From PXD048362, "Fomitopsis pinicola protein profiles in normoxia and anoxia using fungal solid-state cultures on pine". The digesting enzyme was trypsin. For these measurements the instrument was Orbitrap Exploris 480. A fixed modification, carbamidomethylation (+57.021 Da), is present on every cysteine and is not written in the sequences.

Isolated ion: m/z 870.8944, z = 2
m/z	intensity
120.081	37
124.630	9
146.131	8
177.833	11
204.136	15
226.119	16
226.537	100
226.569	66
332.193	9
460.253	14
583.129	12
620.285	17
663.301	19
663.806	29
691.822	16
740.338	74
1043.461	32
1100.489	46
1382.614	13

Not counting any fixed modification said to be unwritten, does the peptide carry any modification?
No, none to report.

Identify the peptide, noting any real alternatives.
GGFPGPQGPYYCGAGAGK
ID confidence: 99%
Alternative assignments: none

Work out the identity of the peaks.
204.136 = y2, 332.193 = y4, 460.253 = y6, 620.285 = y7, 1043.461 = y10, 1100.489 = y11, 663.301 = y13(2+), 1382.614 = y14, 691.822 = y14(2+), 740.338 = y15(2+), 226.119 = internal PQ, 120.081 = imm F, 663.806 = y13(2+) iso1